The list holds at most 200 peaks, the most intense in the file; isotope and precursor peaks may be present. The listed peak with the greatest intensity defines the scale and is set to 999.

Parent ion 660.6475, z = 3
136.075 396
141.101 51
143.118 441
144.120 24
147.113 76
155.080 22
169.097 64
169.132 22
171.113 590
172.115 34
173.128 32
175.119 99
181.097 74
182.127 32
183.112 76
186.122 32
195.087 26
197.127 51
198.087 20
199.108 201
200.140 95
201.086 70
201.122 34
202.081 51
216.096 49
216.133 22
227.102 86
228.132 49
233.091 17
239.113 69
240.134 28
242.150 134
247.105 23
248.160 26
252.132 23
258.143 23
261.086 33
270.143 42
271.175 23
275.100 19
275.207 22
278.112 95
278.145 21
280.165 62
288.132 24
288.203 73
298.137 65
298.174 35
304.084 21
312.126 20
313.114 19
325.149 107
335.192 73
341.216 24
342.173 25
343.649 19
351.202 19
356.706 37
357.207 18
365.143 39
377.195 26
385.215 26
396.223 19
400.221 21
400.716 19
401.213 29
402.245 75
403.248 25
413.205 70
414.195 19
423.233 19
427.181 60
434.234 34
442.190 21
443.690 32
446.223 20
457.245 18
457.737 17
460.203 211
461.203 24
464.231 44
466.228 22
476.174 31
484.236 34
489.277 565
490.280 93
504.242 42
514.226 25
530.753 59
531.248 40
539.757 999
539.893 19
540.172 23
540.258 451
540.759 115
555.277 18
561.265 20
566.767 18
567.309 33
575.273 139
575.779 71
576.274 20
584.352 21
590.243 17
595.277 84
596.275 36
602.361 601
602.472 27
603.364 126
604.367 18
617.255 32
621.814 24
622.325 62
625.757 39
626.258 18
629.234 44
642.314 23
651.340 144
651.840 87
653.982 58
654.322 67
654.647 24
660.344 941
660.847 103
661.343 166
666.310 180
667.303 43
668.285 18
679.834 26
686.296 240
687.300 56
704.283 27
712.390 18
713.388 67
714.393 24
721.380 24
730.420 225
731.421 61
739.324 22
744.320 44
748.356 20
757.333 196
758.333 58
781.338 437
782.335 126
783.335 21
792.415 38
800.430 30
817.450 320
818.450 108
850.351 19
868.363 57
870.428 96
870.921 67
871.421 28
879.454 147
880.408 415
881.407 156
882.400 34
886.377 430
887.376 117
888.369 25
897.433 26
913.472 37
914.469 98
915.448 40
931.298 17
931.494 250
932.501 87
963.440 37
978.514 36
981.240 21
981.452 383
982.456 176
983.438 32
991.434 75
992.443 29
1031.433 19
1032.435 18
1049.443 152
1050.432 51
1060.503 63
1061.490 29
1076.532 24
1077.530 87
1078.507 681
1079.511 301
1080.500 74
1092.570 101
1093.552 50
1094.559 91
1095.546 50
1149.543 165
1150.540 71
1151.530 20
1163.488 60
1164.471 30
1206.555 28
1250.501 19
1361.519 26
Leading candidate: KESDPEAEYNSQLSNLR - 0.99
Mods: none; Formula: C82H130N24O33; Share of listed intensity explained: 35%; Cleavages seen: 13 of 16; Order not shown by the fragments: K1-E2, S3-D4, P5-E6
Fragment ions:
- y1 +R, 175.12
- y2 +L, 288.20
- y3 +N, 402.25
- y4 +S, 489.28
- y5 +L, 602.36
- y6 +Q, 730.42
- y7 +S, 817.45
- y8 +N, 931.49
- y9 +Y, 1094.56
- b2 +KE, 258.14
- b4 +SD, 460.20
- b6 +PE, 686.30
- b6^2, 343.65
- b7 +A, 757.33
- b8 +E, 886.38
- b8^2, 443.69
- b9 +Y, 1049.44
- b10 +N, 1163.49
- b11^2 +S, 625.76
- y2-NH3, 271.18
- y3-NH3, 385.22
- y5-H2O, 584.35
- y6-NH3, 713.39
- y6-H2O^2, 356.71
- y7-NH3, 800.43
- y7-H2O^2, 400.22
- y7-NH3^2, 400.72
- y8-NH3, 914.47
- y8-H2O^2, 457.25
- y8-NH3^2, 457.74
- y9-NH3, 1077.53
- b2-H2O, 240.13
- b4-H2O, 442.19
- b6-H2O, 668.29
- b7-H2O, 739.32
- b8-H2O, 868.36
- b9-H2O, 1031.43
- b14-NH3^2, 781.34
- parent-H2O^3, 654.65
- int. PEA, 298.14
- int. YNS, 365.14
- int. PEAE, 427.18
- int. PEAEY, 590.24
- int. PEAEYN, 704.28
- Y immonium, 136.08
- y6-H2O^2 13C, 357.21
- y3 13C, 403.25
- b4 13C, 461.20
- y4 13C, 490.28
- y5 13C, 603.36
- y5 13C2, 604.37
- b11^2 13C, 626.26
- b6 13C, 687.30
- y6-NH3 13C, 714.39
- y6 13C, 731.42
- b7 13C, 758.33
- y7 13C, 818.45
- b8 13C, 887.38
- y8 13C, 932.50
- b9-H2O 13C, 1032.44
Looks chimeric with: GIAPTVDAMESTK, charge 2, m/z 660.33; its peaks: y1 147.11, b2 171.11, b3 242.15, y2 248.16, y3 335.19, y4 464.23, y5 595.28, y6 666.31, y8 880.41, y9 981.45, y10 1078.51, y11 1149.54

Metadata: The specimen is from Maribacter sp. MAR_2009_72. Sample conditions: strain: MAR_2009_72 (DSM 29384); material: cells; medium: HaHa_100V with 0.3 g/L casamino acids; treatment: galactose; dose: 2 g/L; time: harvest at OD600 0.25. The protease used was trypsin. Spectra were recorded on Q Exactive HF using HCD fragmentation.